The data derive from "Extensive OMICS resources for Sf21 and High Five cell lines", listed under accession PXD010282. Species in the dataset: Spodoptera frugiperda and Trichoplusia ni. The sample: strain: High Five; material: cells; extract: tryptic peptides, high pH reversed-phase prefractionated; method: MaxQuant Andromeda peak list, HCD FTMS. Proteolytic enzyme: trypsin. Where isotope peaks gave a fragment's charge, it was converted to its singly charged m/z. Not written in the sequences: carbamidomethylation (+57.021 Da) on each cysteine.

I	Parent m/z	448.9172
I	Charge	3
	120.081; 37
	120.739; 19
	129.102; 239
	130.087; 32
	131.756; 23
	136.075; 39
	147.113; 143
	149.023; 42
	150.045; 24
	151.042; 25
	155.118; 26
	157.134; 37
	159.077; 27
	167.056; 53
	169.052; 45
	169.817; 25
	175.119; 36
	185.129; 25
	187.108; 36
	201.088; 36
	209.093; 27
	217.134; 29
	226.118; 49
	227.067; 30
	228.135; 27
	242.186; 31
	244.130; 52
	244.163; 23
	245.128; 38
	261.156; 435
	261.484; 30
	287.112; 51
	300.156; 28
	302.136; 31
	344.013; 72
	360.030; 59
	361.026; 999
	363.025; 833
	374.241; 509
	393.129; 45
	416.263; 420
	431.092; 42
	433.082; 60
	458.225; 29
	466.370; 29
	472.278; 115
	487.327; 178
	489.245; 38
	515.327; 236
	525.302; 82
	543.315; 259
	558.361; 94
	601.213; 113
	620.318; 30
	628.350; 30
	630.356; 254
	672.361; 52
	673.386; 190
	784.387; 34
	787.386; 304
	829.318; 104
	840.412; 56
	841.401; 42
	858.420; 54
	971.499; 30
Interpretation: KLTEAEDAIINK (firm)
Modified residues: none; Elemental formula: C58H101N15O21; Calculated mass: 1343.7296 Da; Mass error: +0.1 ppm; Matched intensity: 41%; Bonds covered: 9 of 11; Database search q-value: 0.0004; Measured neutral mass: 1343.730 Da; Cleavage: one end was not made by the enzyme
Peaks accounted for:
  147.113 y1
  261.156 y2
  374.241 y3
  487.327 y4
  244.163 y4^2
  558.361 y5
  673.386 y6
  242.186 b2
  472.278 b4
  543.315 b5
  672.361 b6
  787.386 b7
  858.420 b8
  971.499 b9
  129.102 y1-H2O
  130.087 y1-NH3
  244.130 y2-NH3
  525.302 b5-H2O
  840.412 b8-H2O
  841.401 b8-NH3
  300.156 int DAI
  302.136 int TEA